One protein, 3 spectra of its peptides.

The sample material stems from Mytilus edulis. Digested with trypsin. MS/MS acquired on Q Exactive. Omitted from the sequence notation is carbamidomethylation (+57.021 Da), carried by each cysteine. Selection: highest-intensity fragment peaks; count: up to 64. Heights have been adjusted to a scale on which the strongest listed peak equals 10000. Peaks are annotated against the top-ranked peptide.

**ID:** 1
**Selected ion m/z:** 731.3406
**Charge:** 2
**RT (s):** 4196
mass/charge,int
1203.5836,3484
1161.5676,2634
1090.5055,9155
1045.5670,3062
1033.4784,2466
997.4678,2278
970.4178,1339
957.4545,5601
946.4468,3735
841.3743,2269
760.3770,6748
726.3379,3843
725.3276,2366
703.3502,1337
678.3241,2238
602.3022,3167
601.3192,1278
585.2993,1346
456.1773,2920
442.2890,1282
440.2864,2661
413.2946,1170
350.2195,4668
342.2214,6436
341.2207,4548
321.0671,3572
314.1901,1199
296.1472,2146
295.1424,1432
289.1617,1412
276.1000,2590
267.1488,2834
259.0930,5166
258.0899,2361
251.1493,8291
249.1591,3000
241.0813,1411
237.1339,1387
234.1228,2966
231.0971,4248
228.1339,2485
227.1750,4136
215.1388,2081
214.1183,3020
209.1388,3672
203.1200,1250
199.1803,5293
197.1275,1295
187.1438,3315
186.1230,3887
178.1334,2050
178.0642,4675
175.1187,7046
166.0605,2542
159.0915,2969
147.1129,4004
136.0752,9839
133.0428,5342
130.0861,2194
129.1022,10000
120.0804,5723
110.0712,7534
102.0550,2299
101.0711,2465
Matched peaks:
a1	102.0550
imm. H	110.0712
imm. Y	136.0752
imm. W	159.0915
y1	175.1187
a2	231.0971
b2-H2O	241.0813
b2	259.0930
y10++	602.3022
y5	703.3502
y6	760.3770
y7	946.4468
y8	1033.4784
y9	1090.5055
y10	1203.5836
Candidates, best first:
1. EEIGSWGHEYVR | 99%

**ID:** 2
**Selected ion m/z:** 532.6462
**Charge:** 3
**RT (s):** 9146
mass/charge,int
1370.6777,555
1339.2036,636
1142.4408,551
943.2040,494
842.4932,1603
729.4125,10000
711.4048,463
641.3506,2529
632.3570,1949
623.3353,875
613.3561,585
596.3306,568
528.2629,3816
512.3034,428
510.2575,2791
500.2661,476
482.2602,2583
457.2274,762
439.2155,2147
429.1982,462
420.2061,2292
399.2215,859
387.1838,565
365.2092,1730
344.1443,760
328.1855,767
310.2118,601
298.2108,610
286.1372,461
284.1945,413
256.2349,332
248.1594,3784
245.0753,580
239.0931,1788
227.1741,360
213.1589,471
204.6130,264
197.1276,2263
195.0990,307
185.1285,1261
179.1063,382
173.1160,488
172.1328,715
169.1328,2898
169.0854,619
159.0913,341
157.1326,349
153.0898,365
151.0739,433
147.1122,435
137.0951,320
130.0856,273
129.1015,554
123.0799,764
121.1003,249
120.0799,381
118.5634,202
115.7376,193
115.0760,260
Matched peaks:
y1-H2O	129.1015
y1-NH3	130.0856
y1	147.1122
LA-CO internal	157.1326
PV-CO internal	169.1328
LA internal	185.1285
PV internal	197.1276
VL internal	213.1589
II internal	227.1741
b2	245.0753
y2	248.1594
VLA internal	284.1945
LGD internal	286.1372
LAI internal	298.2108
LPV internal	310.2118
DVL internal	328.1855
b3	344.1443
y7++	365.2092
LGDT internal	387.1838
DVLA internal	399.2215
y4	420.2061
b4-H2O	439.2155
b4	457.2274
PVLGD internal	482.2602
a5	500.2661
b5-H2O	510.2575
b5	528.2629
a6	613.3561
b6-H2O	623.3353
y6	632.3570
b6	641.3506
y7-H2O	711.4048
y7	729.4125
y8	842.4932
Candidates, best first:
1. EDVLAIILPVLGDTK | 99%

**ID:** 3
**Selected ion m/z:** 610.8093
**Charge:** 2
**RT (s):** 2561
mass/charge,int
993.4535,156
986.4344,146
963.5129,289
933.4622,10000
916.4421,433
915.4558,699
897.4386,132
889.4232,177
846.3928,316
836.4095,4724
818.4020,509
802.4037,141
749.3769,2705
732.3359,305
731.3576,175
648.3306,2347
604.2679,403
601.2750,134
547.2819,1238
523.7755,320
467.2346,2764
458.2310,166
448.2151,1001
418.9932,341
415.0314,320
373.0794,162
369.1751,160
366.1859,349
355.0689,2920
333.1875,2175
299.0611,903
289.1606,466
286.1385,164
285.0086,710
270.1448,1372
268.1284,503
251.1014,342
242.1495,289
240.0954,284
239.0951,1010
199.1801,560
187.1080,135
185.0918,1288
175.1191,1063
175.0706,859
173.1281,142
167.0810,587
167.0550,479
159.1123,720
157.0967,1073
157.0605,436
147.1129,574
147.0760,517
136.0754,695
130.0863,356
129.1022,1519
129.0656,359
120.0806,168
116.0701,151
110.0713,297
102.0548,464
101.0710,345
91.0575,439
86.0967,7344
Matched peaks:
imm. L/I	86.0967
a2	147.0760
b2-H2O	157.0605
PS-CO internal	157.0967
PS-H2O internal	167.0810
b2	175.0706
y1	175.1191
PS internal	185.0918
PST-H2O internal	268.1284
b3-H2O	270.1448
PST internal	286.1385
y3	333.1875
y7-H2O++	366.1859
y4	448.2151
y9-H2O++	458.2310
y9++	467.2346
y10++	523.7755
y5	547.2819
y6	648.3306
y7	749.3769
y8-H2O	818.4020
y8	836.4095
y9-H2O	915.4558
y9-NH3	916.4421
y9	933.4622
Candidates, best first:
1. SSLPSTTVDSAR | 99%

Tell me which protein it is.
26S proteasome non-ATPase regulatory subunit 2 (MEDL_37370, A0A8S3T0I4).

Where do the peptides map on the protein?
EEIGSWGHEYVR (133-144), SSLPSTTVDSAR (342-353), EDVLAIILPVLGDTK (479-493).

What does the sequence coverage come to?
Of the 917 residues in the protein, the peptides cover 39, or 4%.